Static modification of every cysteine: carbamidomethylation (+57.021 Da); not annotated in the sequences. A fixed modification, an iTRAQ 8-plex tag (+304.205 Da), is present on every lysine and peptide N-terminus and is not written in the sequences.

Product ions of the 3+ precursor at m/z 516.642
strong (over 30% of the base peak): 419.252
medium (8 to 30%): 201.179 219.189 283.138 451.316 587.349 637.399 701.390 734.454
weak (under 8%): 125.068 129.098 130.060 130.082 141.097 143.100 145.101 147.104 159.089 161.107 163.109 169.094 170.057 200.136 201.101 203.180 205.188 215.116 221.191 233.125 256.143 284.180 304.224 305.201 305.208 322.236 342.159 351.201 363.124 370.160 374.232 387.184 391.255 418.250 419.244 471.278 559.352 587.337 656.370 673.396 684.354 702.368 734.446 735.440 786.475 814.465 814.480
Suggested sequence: NPANLPWK (near certain, 99%)
Molecular formula: C58[13C]14H114N18[15N]2O17
Calculated mass: 1546.9081 Da
Cleavages seen: 6 of 7
Neutral mass: 1546.904 Da
Order not shown by the fragments: P2-A3
Interpreted peaks: 451.316 = y1 +K, 637.399 = y2 +W, 734.454 = y3 +P, 419.252 = b1 +N, 587.349 = b3 +PA, 701.390 = b4 +N, 814.465 = b5 +L, 684.354 = b4-NH3, 391.255 = a1, 559.352 = a3, 673.396 = a4, 786.475 = a5, 283.138 = int(PAN)

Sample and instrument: This sample is of Arachis hypogaea origin. Recorded for this sample: run type: fraction series; material: shell; extract: high-pH reversed-phase peptide fraction; itraq channels: mixed treatment conditions. Digestion protease: trypsin. The mass spectrometer was TripleTOF 5600.